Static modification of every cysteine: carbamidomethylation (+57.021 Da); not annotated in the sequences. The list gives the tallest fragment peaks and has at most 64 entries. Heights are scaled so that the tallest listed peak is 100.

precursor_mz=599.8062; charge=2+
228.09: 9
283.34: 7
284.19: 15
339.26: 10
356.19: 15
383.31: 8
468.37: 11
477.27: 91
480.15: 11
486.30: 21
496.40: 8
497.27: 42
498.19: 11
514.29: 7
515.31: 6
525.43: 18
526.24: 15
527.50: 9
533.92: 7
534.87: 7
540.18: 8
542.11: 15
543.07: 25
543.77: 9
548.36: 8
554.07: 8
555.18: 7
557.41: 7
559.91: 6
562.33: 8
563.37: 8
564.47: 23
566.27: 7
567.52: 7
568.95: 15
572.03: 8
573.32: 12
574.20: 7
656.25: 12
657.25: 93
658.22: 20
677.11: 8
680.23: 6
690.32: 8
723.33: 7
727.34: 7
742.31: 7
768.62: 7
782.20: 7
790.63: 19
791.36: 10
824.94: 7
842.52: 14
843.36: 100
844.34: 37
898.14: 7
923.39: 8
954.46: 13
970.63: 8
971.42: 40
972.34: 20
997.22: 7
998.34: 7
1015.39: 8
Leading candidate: LNQWCNVVR(+10.01) (confidence 0.99)
PTMs: a heavy SILAC label on R9
Calculated monoisotopic mass: 1197.5952 Da
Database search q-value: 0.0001
Precursor neutral mass: 1197.598 Da
Ions assigned:
228.09 → b2
284.19 → y2
339.26 → b3-NH3
356.19 → b3
383.31 → y3
486.30 → y7++
497.27 → y4
498.19 → y4 13C
514.29 → a4
542.11 → b4
657.25 → y5
658.22 → y5 13C
843.36 → y6
844.34 → y6 13C
971.42 → y7
972.34 → y7 13C

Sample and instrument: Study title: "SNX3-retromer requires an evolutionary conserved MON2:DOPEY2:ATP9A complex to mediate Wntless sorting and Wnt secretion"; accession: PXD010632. Sample species: Homo sapiens. Sample conditions: strain: RPE-1; material: cell lysate; extract: GFP nanotrap immunoprecipitation; silac channels: GFP (light), GFP-SNX3 (medium), GFP-SNX12 (heavy). Enzyme used for proteolysis: trypsin. How were the spectra acquired? On LTQ Orbitrap Velos, using CID. Fragment m/z values are accurate only to about 0.5.